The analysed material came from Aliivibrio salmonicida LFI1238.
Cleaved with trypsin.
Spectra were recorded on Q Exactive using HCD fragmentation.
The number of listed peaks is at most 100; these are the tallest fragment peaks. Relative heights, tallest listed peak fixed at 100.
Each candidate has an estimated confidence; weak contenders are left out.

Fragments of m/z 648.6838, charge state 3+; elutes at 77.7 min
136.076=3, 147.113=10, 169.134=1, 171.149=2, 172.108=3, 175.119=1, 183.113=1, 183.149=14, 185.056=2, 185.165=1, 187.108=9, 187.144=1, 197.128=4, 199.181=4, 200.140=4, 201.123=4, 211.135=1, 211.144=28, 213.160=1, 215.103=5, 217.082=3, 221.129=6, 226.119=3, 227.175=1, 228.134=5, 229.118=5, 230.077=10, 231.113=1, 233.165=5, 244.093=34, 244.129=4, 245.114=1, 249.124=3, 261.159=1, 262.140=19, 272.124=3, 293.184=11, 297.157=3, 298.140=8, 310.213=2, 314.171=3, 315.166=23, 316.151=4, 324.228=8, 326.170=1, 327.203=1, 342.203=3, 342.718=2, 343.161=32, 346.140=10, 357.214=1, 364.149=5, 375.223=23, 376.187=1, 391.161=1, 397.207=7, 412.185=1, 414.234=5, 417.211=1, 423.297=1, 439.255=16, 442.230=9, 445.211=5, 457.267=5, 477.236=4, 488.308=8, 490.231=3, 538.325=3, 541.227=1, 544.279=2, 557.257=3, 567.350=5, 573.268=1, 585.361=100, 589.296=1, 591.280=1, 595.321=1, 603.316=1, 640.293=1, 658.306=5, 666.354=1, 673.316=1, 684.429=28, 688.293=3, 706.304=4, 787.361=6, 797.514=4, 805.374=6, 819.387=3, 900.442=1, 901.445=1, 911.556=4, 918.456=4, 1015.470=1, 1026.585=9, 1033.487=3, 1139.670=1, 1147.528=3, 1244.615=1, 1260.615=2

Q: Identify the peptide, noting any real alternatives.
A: AGDVVDTFIDNLVPLLDK [near certain]

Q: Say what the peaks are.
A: 147.11 [y1], 169.13 [int(VP-CO)], 183.15 [int(PL-CO)], 185.17 [int(LV-CO)], 187.11 [int(DV-CO)], 197.13 [int(VP)], 199.18 [int(LL-CO)], 200.14 [int(NL-CO)], 201.12 [int(ID-CO)], 211.14 [int(PL)], 213.16 [int(LV)], 215.10 [int(DV)], 217.08 [int(DT)], 221.13 [int(TF-CO)], 227.18 [int(LL)], 228.13 [int(NL)], 229.12 [int(ID)], 230.08 [int(DN)], 231.11 [int(TF-H2O)], 233.17 [int(FI-CO)], 244.09 [b3], 244.13 [y2-H2O], 245.11 [y2-NH3], 249.12 [int(TF)], 261.16 [int(FI)], 262.14 [y2], 272.12 [int(GDV)], 293.18 [y5^2], 298.14 [int(VDT-H2O)], 310.21 [int(LVP)], 314.17 [int(DVV)], 315.17 [a4], 316.15 [int(VDT)], 324.23 [int(PLL)], 327.20 [int(NLV)], 342.20 [int(LLD)], 342.72 [y6^2], 343.16 [b4], 346.14 [int(DTF-H2O)], 357.21 [y3-H2O], 364.15 [int(DTF)], 375.22 [y3], 376.19 [int(FID)], 414.23 [a5], 423.30 [int(LVPL)], 439.26 [int(PLLD)], 442.23 [b5], 477.24 [int(DTFI)], 488.31 [y4], 490.23 [int(FIDN)], 557.26 [b6], 567.35 [y5-H2O], 585.36 [y5], 640.29 [b7-H2O], 658.31 [b7], 684.43 [y6], 787.36 [b8-H2O], 797.51 [y7], 805.37 [b8], 900.44 [b9-H2O], 901.45 [b9-H2O+i], 911.56 [y8], 918.46 [b9], 1015.47 [b10-H2O], 1026.59 [y9], 1033.49 [b10], 1139.67 [y10], 1147.53 [b11], 1260.62 [b12]

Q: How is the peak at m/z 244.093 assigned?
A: At m/z 244.093 the ion is b3, which denotes the first 3 residues (AGD), charge 1+.